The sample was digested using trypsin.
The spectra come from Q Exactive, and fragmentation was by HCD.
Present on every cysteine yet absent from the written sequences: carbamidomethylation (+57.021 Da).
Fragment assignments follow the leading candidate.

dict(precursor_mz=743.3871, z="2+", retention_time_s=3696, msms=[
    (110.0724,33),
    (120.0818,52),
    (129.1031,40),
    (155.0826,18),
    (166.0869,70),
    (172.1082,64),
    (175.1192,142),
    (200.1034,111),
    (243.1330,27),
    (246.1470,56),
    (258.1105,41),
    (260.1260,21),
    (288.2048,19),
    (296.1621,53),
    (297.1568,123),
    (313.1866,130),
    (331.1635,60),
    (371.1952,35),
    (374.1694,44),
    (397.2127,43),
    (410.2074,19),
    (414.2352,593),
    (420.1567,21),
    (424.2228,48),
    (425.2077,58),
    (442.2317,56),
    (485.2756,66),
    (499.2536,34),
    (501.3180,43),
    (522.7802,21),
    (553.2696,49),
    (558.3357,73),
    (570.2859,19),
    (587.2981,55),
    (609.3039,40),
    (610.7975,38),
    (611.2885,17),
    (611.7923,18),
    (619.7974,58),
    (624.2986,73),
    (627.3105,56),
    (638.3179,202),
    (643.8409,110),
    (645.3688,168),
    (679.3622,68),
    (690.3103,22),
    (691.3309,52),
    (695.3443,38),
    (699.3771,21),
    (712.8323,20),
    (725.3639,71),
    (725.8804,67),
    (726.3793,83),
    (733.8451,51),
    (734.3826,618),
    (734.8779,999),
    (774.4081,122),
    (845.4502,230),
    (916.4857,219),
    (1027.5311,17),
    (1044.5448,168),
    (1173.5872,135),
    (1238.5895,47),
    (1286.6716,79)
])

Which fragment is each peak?
175.1192 → y1 +R
501.3180 → y4 +PTK
558.3357 → y5 +G
645.3688 → y6 +S
774.4081 → y7 +E
845.4502 → y8 +A
916.4857 → y9 +A
1044.5448 → y10 +Q
522.7802 → y10^2
1173.5872 → y11 +E
587.2981 → y11^2
1286.6716 → y12 +L
643.8409 → y12^2
679.3622 → y13^2 +A
200.1034 → b2 +QA
313.1866 → b3 +L
442.2317 → b4 +E
570.2859 → b5 +Q
296.1621 → b3-NH3
424.2228 → b4-H2O
425.2077 → b4-NH3
624.2986 → b6-NH3
695.3443 → b7-NH3
172.1082 → a2
414.2352 → a4
734.3826 → precursor-H2O^2
734.8779 → precursor-NH3^2
155.0826 → internal-GP
243.1330 → internal-LE
258.1105 → internal-EQ
371.1952 → internal-LEQ

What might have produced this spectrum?
QALEQAAESGPTKR, firm

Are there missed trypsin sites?
The peptide has 1, after K13.